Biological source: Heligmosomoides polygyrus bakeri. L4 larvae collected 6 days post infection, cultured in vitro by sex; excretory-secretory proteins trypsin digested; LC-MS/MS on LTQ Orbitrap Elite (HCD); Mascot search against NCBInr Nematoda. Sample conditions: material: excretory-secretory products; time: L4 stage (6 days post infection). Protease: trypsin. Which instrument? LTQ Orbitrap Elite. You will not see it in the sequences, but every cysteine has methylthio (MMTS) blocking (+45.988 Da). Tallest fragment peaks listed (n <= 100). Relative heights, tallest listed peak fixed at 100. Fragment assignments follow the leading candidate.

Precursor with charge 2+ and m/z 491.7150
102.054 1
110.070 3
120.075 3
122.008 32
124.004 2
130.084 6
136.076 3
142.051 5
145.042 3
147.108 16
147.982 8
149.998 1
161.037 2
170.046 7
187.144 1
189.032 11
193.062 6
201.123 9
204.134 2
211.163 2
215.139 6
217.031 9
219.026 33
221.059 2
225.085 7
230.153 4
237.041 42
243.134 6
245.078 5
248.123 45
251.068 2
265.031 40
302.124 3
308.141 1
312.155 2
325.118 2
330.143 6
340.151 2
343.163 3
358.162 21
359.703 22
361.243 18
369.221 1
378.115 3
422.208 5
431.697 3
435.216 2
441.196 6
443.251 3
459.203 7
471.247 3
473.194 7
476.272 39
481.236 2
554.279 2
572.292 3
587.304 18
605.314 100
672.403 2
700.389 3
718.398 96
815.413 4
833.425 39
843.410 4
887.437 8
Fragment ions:
361.243,y3 +LTK
476.272,y4 +D
605.314,y5 +E
718.398,y6 +I
359.703,y6^2+
833.425,y7 +D
265.031,b2 +CD
378.115,b3 +I
230.153,y2-H2O
587.304,y5-H2O
700.389,y6-H2O
815.413,y7-H2O
122.008,a1
187.144,int(LT-CO)
215.139,int(LT)
243.134,int(IE)
245.078,int(ED)
340.151,int(DIE-H2O)
358.162,int(DIE)
471.247,int(IEDL)
102.054,imm(E)
Assignment: CDIEDLTK
Posterior probability: 0.99
Modifications: only the fixed ones
Molecular formula: C39H67N9O16S2
Monoisotopic mass: 981.4147 Da
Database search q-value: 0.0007
Protein match: Sushi domain-containing protein (HPBE_LOCUS9434, A0A183FPB0)
Position in protein: 123-130
Organism: Heligmosomoides polygyrus
Order not shown by the fragments: L6-K8